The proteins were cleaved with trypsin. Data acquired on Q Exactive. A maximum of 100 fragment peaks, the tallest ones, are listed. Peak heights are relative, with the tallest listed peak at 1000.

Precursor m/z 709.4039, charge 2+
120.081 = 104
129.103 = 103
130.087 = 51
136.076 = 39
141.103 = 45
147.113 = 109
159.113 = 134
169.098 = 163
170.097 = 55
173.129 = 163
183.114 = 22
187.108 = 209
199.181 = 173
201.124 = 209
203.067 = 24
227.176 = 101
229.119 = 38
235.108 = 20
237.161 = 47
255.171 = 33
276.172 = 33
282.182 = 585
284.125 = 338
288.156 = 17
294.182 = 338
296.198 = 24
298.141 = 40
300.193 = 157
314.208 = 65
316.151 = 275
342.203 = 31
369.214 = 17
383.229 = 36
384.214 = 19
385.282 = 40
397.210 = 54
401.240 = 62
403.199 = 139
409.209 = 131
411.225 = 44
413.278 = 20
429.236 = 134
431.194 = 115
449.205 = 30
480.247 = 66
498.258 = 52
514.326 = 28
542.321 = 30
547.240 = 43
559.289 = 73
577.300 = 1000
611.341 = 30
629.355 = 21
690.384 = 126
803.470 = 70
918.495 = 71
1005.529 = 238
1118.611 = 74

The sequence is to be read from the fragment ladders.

The 2+ precursor ion, m/z 709.4039, has neutral mass 1416.793 Da.

y-ion series, C-terminus onward, starting at 19.018 (water plus a proton):
y1 147.113: +128.095 = K
y2 294.182: +147.069 = F
y3 409.209: +115.027 = D
y4 480.247: +71.038 = A
y5 577.300: +97.053 = P
y6 690.384: +113.084 = L/I
y7 803.470: +113.086 = L/I
y8 918.495: +115.025 = D
y9 1005.529: +87.034 = S
y10 1118.611: +113.082 = L/I
Last y -> MH+ (whole peptide): 299.19 = a stretch of undetermined residues

With a proton (1.007) as the starting point, the b ladder from the N-terminus reads:
b2 187.108: +186.101 = a gap (could be S + V, in either order)
b3 300.193: +113.085 = L/I
b4 413.278: +113.085 = L/I

These singly charged ions give only part of the sequence: [186.101]LLSDLLPADFK. L is written for L/I.

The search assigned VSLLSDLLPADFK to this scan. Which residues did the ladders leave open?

Gap 186.101 -> VS (186.100)
The whole peptide comes to 1416.786 Da, against 1416.793 measured.

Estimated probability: 99%
Fragment matches:
  147.113 y1
  294.182 y2
  409.209 y3
  480.247 y4
  577.300 y5
  690.384 y6
  803.470 y7
  918.495 y8
  1005.529 y9
  1118.611 y10
  187.108 b2
  300.193 b3
  413.278 b4
  129.103 y1-H2O
  130.087 y1-NH3
  276.172 y2-H2O
  559.289 y5-H2O
  169.098 b2-H2O
  282.182 b3-H2O
  159.113 a2
  385.282 a4
  173.129 internal SL-CO
  183.114 internal SL-H2O
  199.181 internal LL-CO
  201.124 internal SL
  203.067 internal SD
  227.176 internal LL
  229.119 internal DL
  284.125 internal PAD
  296.198 internal SLL-H2O
  298.141 internal LSD-H2O
  314.208 internal SLL
  316.151 internal LSD
  342.203 internal DLL
  397.210 internal LPAD
  401.240 internal SLLS
  429.236 internal LLSD
  431.194 internal PADF
  120.081 imm(F)